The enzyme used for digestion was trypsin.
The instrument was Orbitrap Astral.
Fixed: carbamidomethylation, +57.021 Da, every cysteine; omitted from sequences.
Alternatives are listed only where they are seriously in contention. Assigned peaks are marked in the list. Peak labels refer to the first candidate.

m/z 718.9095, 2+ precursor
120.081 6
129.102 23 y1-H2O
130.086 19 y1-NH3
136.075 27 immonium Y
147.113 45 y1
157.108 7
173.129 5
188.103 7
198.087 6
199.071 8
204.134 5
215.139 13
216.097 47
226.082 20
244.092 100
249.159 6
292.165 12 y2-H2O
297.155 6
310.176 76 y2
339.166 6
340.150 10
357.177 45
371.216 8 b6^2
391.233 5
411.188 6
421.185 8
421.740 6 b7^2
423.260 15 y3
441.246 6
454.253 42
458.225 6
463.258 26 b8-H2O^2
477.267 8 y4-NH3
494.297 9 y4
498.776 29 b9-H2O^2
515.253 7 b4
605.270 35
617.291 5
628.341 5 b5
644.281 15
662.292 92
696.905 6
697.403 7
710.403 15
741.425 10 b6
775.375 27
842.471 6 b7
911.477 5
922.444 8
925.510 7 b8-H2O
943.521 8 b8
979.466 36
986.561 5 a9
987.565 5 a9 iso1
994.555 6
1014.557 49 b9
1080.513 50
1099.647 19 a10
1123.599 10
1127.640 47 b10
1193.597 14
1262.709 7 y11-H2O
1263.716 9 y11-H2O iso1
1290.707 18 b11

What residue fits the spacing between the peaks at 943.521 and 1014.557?
The two peaks differ by 71.036; this matches alanine (A), residue mass 71.037.

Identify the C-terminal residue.
K = lysine.

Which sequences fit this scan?
1) RQETLLTTAIYK (prob. 99%)

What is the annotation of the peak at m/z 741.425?
Assignment for m/z 741.425: b6, i.e. the first 6 residues (RQETLL), charge 1+.

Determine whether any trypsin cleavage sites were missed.
Yes: after R1 (1 in all).